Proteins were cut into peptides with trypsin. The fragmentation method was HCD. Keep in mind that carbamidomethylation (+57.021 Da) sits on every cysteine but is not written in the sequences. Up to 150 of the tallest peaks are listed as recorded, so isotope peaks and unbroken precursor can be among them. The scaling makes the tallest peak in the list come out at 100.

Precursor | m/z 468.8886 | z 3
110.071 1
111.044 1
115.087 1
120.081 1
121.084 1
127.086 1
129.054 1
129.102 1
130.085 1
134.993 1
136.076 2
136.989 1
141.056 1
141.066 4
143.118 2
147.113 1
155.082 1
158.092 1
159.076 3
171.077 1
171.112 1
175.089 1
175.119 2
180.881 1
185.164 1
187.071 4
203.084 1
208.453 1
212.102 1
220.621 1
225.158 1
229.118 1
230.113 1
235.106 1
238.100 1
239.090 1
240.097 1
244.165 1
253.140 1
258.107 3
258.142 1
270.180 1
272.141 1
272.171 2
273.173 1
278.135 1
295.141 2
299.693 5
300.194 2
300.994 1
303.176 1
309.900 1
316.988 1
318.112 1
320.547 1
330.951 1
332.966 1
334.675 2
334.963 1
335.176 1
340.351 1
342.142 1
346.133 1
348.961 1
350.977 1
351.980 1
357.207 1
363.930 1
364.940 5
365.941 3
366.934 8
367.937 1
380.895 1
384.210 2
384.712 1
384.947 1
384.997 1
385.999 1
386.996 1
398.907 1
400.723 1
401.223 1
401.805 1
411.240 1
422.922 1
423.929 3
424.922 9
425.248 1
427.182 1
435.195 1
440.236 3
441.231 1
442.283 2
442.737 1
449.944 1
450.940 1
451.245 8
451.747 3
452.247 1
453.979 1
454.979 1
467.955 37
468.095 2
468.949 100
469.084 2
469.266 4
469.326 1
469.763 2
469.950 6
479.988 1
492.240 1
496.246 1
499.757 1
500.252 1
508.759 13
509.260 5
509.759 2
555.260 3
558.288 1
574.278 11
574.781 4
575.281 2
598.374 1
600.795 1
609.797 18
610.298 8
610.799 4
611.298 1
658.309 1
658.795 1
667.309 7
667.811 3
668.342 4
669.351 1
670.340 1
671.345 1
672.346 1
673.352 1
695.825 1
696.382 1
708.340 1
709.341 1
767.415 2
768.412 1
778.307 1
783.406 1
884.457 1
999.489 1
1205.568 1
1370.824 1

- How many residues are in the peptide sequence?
  13 residues in total.

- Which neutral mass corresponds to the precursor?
  The calculation (m/z − 1.00728) × 3 returns 1403.644 Da.

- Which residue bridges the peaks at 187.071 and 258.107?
  The match is alanine (A): gap 71.036, residue mass 71.037.

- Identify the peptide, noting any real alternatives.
  #1 ADAMDTSDRPGLR: 0.99

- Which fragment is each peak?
  127.086: PG-CO internal | 143.118: GL-CO internal | 155.082: PG internal | 158.092: y1-NH3 | 159.076: a2 | 171.112: GL internal | 175.089: AM-CO internal | 175.119: y1 | 187.071: b2 | 203.084: AM internal | 230.113: a3 | 240.097: b3-H2O | 258.107: b3 | 299.693: y5^2+ | 300.194: y5^2+ M+1 | 318.112: DAM internal | 357.207: y6^2+ | 400.723: y7^2+ | 401.223: y7^2+ M+1 | 425.248: y4-NH3 | 451.245: y8^2+ | 451.747: y8^2+ M+1 | 452.247: y8^2+ M+2 | 499.757: y9-H2O^2+ | 508.759: y9^2+ | 509.260: y9^2+ M+1 | 509.759: y9^2+ M+2 | 574.278: y10^2+ | 574.781: y10^2+ M+1 | 575.281: y10^2+ M+2 | 598.374: y5 | 600.795: y11-H2O^2+ | 609.797: y11^2+ | 610.298: y11^2+ M+1 | 610.799: y11^2+ M+2 | 611.298: y11^2+ M+3 | 658.309: y12-H2O^2+ | 658.795: y12-NH3^2+ | 667.309: y12^2+ | 667.811: y12^2+ M+1 | 696.382: y6-NH3 | 783.406: y7-NH3 | 884.457: y8-NH3 | 999.489: y9-NH3

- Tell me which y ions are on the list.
  y1, y5, y6, y7, y8, y9, y10, y11 and y12.

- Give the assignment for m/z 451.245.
  The peak at m/z 451.245 is the ion y8^2+, which here means the last 8 residues (TSDRPGLR), charge 2+.